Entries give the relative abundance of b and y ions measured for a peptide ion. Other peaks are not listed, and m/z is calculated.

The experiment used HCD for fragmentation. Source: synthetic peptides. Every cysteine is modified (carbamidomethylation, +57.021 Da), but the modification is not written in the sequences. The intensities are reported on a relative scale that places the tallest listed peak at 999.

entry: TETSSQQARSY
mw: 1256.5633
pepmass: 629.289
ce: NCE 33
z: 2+
mz_values: [182.081,231.098,269.113,332.145,419.177,420.204,425.214,463.720,496.251,506.209,514.244,624.310,752.369,762.326,839.401,926.433,989.465,1027.480,1156.523]
intensity_values: [30,659,60,100,20,20,170,10,290,10,30,340,260,10,539,609,40,999,30]
assignment: ["y1","b2","y2","b3","b4","y7²⁺","y3","y8²⁺","y4","b5","y9²⁺","y5","y6","b7","y7","y8","b9","y9","y10"]

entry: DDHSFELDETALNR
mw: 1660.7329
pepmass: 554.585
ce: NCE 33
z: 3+
mz_values: [175.119,201.627,237.145,287.669,289.162,366.135,368.120,402.246,422.677,455.152,473.283,480.191,544.712,574.331,595.236,602.221,703.373,731.263,818.400,844.347,931.484,959.374,1088.417]
intensity_values: [200,10,40,40,340,50,210,839,30,260,999,40,20,849,20,190,340,789,270,190,20,260,80]
assignment: ["y1","y3²⁺","y4²⁺","y5²⁺","y2","b6²⁺","b3","y3","b7²⁺","b4","y4","b8²⁺","b9²⁺","y5","b10²⁺","b5","y6","b6","y7","b7","y8","b8","b9"]

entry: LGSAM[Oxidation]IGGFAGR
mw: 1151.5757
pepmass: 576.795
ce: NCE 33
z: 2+
mz_values: [171.113,175.119,232.140,258.145,303.178,329.182,412.708,448.226,450.246,476.217,491.742,507.267,520.253,564.289,589.301,677.373,824.408,895.445,982.477,1039.499]
intensity_values: [110,50,60,110,60,40,80,70,40,100,10,160,20,999,20,519,190,60,40,70]
assignment: ["b2","y1","y2","b3","y3","b4","y8²⁺","y9²⁺","y4","b5","y10²⁺","y5","y11²⁺","y6","b6","y7","y8","y9","y10","y11"]

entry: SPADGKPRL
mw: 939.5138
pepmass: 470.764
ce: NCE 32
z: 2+
mz_values: [185.092,256.129,285.690,343.203,371.156,378.722,385.256,405.217,427.248,428.178,513.351,556.273,570.372,685.399,756.436,853.489]
intensity_values: [350,140,50,70,160,160,310,50,999,20,60,20,609,689,899,60]
assignment: ["b2","b3","y5²⁺","y6²⁺","b4","y7²⁺","y3","b8²⁺","y8²⁺","b5","y4","b6","y5","y6","y7","y8"]

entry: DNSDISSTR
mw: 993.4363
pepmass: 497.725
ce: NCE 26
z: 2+
mz_values: [175.119,230.077,276.167,317.109,363.199,432.136,440.212,450.231,545.220,563.315,678.342,765.374]
intensity_values: [114,528,29,86,185,214,29,999,43,485,414,757]
assignment: ["y1","b2","y2","b3","y3","b4","y8²⁺","y4","b5","y5","y6","y7"]

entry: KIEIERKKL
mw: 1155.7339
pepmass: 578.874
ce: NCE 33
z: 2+
mz_values: [242.186,260.197,371.229,458.285,513.327,514.827,544.393,673.436,786.520,897.552,915.562,1028.646]
intensity_values: [90,60,50,90,210,120,80,120,240,190,999,480]
assignment: ["b2","y2","b3","y7²⁺","b8²⁺","y8²⁺","y4","y5","y6","b7","y7","y8"]

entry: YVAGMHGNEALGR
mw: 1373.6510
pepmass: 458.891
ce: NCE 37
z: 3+
mz_values: [175.119,232.140,263.139,345.224,416.262,427.217,492.738,521.248,545.304,556.767,659.347,716.369,853.427,1041.489]
intensity_values: [180,100,80,80,200,519,30,50,70,90,170,999,240,30]
assignment: ["y1","y2","b2","y3","y4","y8²⁺","y9²⁺","y10²⁺","y5","y11²⁺","y6","y7","y8","y10"]

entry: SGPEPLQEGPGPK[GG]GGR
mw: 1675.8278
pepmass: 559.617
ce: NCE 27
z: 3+
mz_values: [145.061,242.114,289.162,314.680,371.156,391.717,420.228,484.749,548.778,581.293,605.320,628.353,653.847,685.374,709.352,718.368,766.894,782.427,839.448,895.416,968.491,1096.549]
intensity_values: [30,60,50,70,120,160,100,30,60,20,40,80,999,50,60,50,60,100,100,10,50,20]
assignment: ["b2","b3","y3","y5²⁺","b4","y7²⁺","y8²⁺","y9²⁺","y10²⁺","b6","y11²⁺","y5","y12²⁺","y6","b7","y13²⁺","y14²⁺","y7","y8","b9","y9","y10"]

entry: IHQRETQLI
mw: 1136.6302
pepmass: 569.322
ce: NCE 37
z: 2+
mz_values: [132.102,245.186,251.150,332.680,379.209,383.204,447.233,503.775,512.780,535.310,664.353,759.436,765.400,887.495,893.459,1006.543,1024.553]
intensity_values: [190,190,839,60,80,230,689,90,250,60,50,220,260,999,789,100,200]
assignment: ["y1","y2","b2","b5²⁺","b3","b6²⁺","b7²⁺","b8²⁺","y8²⁺","b4","b5","y6","b6","y7","b7","b8","y8"]